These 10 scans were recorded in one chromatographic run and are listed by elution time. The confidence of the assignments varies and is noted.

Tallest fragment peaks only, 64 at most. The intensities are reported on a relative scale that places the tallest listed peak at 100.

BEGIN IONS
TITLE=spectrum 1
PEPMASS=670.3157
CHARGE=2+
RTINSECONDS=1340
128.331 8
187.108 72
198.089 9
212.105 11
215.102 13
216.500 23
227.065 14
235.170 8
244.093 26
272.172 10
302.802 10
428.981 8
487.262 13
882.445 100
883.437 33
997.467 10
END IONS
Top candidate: DVQDPNPSQSPR
P(correct): 0.90
Competing matches: nothing close
Modifications: none
Backbone bonds with an ion: 5 of 11
Protein: Succinate dehydrogenase [ubiquinone] iron-sulfur subunit, mitochondrial (NFIA_076860, A1DEE7)
Residues: 54-65
Observed mass: 1338.617 Da
Specificity: one end was not made by the enzyme
Order not fixed by the main ion series: D1-V2, P5-S8, Q9-S10, P11-R12
Peaks accounted for: 187.11 = a2; 212.11 = internal-PN; 215.10 = b2; 244.09 = internal-QD; 272.17 = y2; 487.26 = y4; 882.45 = y8; 997.47 = y9

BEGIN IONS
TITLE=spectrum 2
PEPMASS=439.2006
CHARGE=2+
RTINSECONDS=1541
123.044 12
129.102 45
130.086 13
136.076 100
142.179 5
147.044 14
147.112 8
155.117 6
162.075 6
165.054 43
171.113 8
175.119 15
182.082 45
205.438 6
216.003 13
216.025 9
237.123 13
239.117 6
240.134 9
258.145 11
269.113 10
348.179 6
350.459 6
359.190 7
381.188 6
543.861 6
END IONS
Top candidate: KETYSSY
P(correct): 0.90
Competing matches: nothing close
Modifications: none
Backbone bonds with an ion: 4 of 6
Observed mass: 876.387 Da
Specificity: one end was not made by the enzyme
Order not fixed by the main ion series: K1-E2, Y4-S5
Peaks accounted for: 136.08 = Imm-Y; 182.08 = y1; 240.13 = b2-H2O; 258.15 = b2; 269.11 = y2; 359.19 = b3

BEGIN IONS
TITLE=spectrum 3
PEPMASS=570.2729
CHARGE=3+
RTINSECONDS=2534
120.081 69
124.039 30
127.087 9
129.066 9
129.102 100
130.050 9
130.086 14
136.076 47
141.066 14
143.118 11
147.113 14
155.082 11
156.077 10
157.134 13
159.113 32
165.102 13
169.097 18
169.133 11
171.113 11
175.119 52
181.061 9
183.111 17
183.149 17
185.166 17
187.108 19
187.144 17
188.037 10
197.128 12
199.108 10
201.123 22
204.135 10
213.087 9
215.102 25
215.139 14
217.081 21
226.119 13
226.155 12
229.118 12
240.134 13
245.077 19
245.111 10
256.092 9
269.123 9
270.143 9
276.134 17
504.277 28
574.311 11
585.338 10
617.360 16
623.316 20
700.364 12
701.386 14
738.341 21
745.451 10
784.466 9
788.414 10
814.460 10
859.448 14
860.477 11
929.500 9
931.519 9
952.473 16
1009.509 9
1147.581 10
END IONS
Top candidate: GM(+15.99)DELSEADKLTVER
P(correct): 0.90
Competing matches: nothing close
Modifications: oxidation on M2
Backbone bonds with an ion: 7 of 14
Observed mass: 1707.797 Da
Specificity: one end was not made by the enzyme
Order not fixed by the main ion series: G1-L5, S6-E7, T12-E14
Peaks accounted for: 141.07 = b2-CH4SO; 175.12 = y1; 256.09 = b3-CH4SO; 504.28 = y4; 574.31 = y10²⁺; 617.36 = y5; 745.45 = y6; 860.48 = y7; 931.52 = y8; 1147.58 = y10

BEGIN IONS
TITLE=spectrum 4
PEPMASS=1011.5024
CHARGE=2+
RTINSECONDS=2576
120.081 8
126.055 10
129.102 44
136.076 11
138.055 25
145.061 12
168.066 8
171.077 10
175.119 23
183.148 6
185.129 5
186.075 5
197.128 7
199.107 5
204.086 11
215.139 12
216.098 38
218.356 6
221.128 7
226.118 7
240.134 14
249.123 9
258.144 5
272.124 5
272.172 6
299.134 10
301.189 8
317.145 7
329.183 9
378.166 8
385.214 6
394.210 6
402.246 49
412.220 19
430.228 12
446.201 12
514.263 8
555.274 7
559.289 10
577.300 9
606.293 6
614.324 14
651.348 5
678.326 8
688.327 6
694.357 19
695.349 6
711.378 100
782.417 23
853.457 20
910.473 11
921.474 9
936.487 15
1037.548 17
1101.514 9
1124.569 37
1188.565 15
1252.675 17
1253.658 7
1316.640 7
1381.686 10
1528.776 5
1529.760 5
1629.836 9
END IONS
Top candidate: none found
Observed mass: 2020.990 Da

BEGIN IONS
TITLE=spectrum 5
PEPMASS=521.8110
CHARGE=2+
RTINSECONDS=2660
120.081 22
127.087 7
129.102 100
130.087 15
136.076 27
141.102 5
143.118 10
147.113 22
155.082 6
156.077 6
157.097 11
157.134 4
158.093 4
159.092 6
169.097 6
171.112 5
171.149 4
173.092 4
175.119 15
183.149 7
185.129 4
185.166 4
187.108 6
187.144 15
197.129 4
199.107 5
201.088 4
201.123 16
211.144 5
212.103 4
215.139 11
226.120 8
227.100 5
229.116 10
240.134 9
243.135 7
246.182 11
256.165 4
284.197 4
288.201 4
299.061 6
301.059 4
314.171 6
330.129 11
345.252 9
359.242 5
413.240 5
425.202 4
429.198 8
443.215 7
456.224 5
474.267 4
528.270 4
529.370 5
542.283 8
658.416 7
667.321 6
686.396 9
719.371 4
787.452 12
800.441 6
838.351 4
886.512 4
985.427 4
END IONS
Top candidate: GVVEEAIVVK
P(correct): 0.99
Competing matches: nothing close
Modifications: none
Backbone bonds with an ion: 7 of 9
Observed mass: 1041.607 Da
Specificity: one end was not made by the enzyme
Order not fixed by the main ion series: G1-V2, A6-I7
Peaks accounted for: 129.10 = a2; 130.09 = y1-NH3; 147.11 = y1; 157.10 = b2; 246.18 = y2; 256.17 = b3; 284.20 = internal-AIV; 314.17 = internal-EAI; 330.13 = internal-EEA; 345.25 = y3; 413.24 = internal-EAIV; 429.20 = internal-VEEA; 443.22 = internal-EEAI; 529.37 = y5; 658.42 = y6; 787.45 = y7; 886.51 = y8

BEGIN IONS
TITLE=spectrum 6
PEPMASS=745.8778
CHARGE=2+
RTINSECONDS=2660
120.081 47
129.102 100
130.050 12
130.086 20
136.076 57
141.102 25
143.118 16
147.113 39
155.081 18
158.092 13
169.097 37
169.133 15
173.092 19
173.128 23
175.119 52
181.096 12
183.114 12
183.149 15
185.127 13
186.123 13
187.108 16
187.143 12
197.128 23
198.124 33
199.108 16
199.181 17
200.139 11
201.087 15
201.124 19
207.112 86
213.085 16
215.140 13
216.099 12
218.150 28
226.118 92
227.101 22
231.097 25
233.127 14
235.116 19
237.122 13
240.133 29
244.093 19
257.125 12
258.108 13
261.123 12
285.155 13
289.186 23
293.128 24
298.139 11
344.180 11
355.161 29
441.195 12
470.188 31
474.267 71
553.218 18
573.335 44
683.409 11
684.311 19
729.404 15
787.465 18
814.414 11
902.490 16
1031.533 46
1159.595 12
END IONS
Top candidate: SFPQEDTIVGQAAK
P(correct): 0.99
Competing matches: nothing close
Modifications: none
Backbone bonds with an ion: 9 of 13
Observed mass: 1489.741 Da
Specificity: one end was not made by the enzyme
Order not fixed by the main ion series: S1-P3, T7-I8, G10-Q11
Peaks accounted for: 120.08 = Imm-F; 129.10 = y1-H2O; 130.09 = y1-NH3; 147.11 = y1; 200.14 = y2-H2O; 201.12 = y2-NH3; 207.11 = a2; 218.15 = y2; 257.13 = internal-GQA; 285.16 = internal-VGQ; 289.19 = y3; 355.16 = internal-PQE; 470.19 = internal-PQED; 474.27 = y5; 573.34 = y6; 787.47 = y8; 902.49 = y9; 1031.53 = y10; 1159.60 = y11

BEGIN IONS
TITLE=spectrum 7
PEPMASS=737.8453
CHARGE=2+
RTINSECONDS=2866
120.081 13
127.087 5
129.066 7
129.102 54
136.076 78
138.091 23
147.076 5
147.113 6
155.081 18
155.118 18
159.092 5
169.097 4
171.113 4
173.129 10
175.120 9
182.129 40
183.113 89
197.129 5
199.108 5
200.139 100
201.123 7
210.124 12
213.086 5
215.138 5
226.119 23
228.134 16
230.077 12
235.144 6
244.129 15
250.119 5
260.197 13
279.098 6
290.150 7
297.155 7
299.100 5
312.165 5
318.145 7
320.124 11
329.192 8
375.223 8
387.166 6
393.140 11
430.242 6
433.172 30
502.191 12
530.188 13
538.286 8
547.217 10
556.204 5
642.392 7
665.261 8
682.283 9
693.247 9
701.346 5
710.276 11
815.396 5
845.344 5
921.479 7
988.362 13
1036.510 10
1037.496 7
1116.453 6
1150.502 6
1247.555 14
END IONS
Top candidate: QVPGYDNYYDKL
P(correct): 0.95
Competing matches: nothing close
Modifications: none
Backbone bonds with an ion: 7 of 11
Observed mass: 1473.676 Da
Specificity: one end was not made by the enzyme
Order not fixed by the main ion series: Q1-V2, G4-D6, K11-L12
Peaks accounted for: 136.08 = Imm-Y; 200.14 = a2; 210.12 = b2-H2O; 228.13 = b2; 260.20 = y2; 318.15 = internal-PGY; 375.22 = y3; 393.14 = internal-YDN; 433.17 = internal-PGYD; 538.29 = y4; 547.22 = internal-PGYDN; 556.20 = internal-YDNY; 701.35 = y5; 710.28 = internal-PGYDNY; 815.40 = y6; 1150.50 = y9; 1247.56 = y10

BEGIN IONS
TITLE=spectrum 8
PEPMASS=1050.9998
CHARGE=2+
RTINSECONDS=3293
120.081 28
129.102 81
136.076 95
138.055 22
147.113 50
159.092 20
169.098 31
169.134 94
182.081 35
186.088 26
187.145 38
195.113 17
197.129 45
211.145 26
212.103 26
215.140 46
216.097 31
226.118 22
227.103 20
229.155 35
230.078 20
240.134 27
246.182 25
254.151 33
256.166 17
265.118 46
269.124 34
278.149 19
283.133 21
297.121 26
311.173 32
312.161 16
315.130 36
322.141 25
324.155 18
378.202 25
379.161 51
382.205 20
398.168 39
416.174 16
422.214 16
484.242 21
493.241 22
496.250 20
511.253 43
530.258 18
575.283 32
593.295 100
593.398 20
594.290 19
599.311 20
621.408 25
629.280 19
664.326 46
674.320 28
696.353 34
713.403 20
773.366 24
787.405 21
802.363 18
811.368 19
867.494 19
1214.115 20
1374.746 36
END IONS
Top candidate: EGQTLYVGTNGGLM(+15.99)APVGGTY
P(correct): 0.90
Competing matches: nothing close
Modifications: oxidation on M14
Backbone bonds with an ion: 8 of 20
Protein: SMP-30/Gluconolactonase/LRE-like region domain-containing protein (NFIA_095630, A1DAQ3)
Residues: 335-355
Observed mass: 2099.985 Da
Specificity: one end was not made by the enzyme
Order not fixed by the main ion series: E1-Q3, L5-L13, V17-G19
Peaks accounted for: 136.08 = Imm-Y; 182.08 = y1; 216.10 = internal-GGT; 254.15 = internal-PVG; 265.12 = y2-H2O; 283.13 = y2; 297.12 = b3-H2O; 311.17 = internal-PVGG; 315.13 = b3; 322.14 = y3-H2O; 378.20 = internal-TLY; 379.16 = y4-H2O; 398.17 = b4-H2O; 416.17 = b4; 496.25 = y5; 511.25 = b5-H2O; 575.28 = y6-H2O; 593.30 = y6; 664.33 = y7; 674.32 = b6-H2O; 811.37 = y8

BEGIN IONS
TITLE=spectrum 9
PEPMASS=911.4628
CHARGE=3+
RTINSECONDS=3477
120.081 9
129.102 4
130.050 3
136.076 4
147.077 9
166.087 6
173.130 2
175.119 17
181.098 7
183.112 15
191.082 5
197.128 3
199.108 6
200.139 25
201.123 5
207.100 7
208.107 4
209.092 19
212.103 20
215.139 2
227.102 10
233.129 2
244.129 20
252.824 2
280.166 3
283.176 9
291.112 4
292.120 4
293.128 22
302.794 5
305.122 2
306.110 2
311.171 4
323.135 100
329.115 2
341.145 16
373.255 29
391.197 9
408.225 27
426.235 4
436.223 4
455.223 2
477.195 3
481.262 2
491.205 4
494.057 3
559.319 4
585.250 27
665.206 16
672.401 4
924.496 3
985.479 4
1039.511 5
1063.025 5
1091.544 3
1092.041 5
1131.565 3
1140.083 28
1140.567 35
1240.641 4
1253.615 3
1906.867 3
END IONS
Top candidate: EPNIPGGVSEAGLRDYYNQIADVVR
P(correct): 0.90
Competing matches: nothing close
Modifications: none
Backbone bonds with an ion: 10 of 24
Protein: Probable glucan 1,3-beta-glucosidase A (exgA, Q4WK60)
Residues: 211-235
Observed mass: 2731.367 Da
Specificity: one end was not made by the enzyme
Order not fixed by the main ion series: E1-P2, G7-D15, Y16-Q19, A21-D22
Peaks accounted for: 136.08 = Imm-Y; 175.12 = y1; 199.11 = a2; 209.09 = b2-H2O; 212.10 = internal-PN; 227.10 = b2; 244.13 = internal-GVS; 280.17 = y5²⁺; 311.17 = internal-PGGV; 323.14 = b3-H2O; 341.15 = b3; 373.26 = y3; 436.22 = b4-H2O; 559.32 = y5; 672.40 = y6; 1063.03 = y19²⁺; 1091.54 = y20²⁺; 1092.04 = y20²⁺ isotope; 1131.57 = y21-NH3²⁺; 1140.08 = y21²⁺; 1240.64 = y10

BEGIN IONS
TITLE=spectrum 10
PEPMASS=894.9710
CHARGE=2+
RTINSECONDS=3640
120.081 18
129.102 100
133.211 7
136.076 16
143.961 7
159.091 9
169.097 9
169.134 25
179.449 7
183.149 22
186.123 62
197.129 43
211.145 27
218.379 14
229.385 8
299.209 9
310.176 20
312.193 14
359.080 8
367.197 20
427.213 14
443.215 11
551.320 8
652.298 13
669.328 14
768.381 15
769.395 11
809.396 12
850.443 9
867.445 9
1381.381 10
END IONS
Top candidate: VPLTDNQVIEEALGKY
P(correct): 0.90
Competing matches: nothing close
Modifications: none
Backbone bonds with an ion: 7 of 15
Observed mass: 1787.927 Da
Specificity: one end was not made by the enzyme
Order not fixed by the main ion series: V1-P2, L3-Q7, A12-L13, K15-Y16
Peaks accounted for: 136.08 = Imm-Y; 169.13 = a2; 197.13 = b2; 299.21 = internal-LGK; 310.18 = y2; 312.19 = internal-PLT; 367.20 = y3; 443.22 = internal-IEEA; 551.32 = y5; 768.38 = b7; 809.40 = y7; 850.44 = b8-NH3; 867.45 = b8

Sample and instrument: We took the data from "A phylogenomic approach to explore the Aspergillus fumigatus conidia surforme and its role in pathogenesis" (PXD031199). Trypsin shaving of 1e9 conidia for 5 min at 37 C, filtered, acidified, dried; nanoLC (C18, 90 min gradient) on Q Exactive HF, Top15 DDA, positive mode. Conditions of this sample: material: conidial surface peptides (trypsin shaving); medium: potato dextrose agar. For digestion, trypsin was used. What were the spectra measured on? Q Exactive HF.